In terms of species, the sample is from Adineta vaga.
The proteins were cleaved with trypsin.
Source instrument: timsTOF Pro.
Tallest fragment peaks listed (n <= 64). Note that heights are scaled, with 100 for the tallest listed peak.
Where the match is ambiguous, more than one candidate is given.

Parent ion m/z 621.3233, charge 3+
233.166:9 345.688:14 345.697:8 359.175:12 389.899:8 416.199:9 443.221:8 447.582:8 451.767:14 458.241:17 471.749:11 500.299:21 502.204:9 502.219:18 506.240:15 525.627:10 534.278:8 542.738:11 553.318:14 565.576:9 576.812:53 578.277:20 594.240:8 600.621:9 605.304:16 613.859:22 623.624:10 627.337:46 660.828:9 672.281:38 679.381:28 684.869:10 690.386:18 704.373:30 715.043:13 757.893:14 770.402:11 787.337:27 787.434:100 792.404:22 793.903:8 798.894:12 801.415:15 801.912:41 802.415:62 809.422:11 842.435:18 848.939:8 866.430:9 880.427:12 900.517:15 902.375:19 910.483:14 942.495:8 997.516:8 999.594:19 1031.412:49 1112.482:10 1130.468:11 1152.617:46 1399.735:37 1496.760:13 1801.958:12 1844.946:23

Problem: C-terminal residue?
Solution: Arginine, written R.

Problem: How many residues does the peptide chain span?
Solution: It has 16 residues.

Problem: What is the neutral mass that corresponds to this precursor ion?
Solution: 1860.948 Da, obtained as 3 × (m/z − 1.00728).

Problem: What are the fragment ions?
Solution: y10(2+) (576.81) | y10 (1152.62) | y11(2+) (627.34) | y6 (704.37) | y14-H2O(2+) (792.40) | y5 (605.30) | y14(2+) (801.42) | y4 (506.24) | y13(2+) (757.89) | y13-H2O (1496.76) | b14-NH3(2+) (770.40) | y8(2+) (471.75) | a2 (233.17) | y15-H2O(2+) (848.94) | y8 (942.50)

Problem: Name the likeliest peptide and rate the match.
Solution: FLSNFTPLTHVVEAMR, 99%

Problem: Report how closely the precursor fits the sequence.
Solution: The calculated m/z equals 621.3258; accordingly, the error equals -4.1 ppm.

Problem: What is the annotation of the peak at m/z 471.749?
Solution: mz=471.749; ion=y8(2+); description=the last 8 residues (THVVEAMR), charge 2+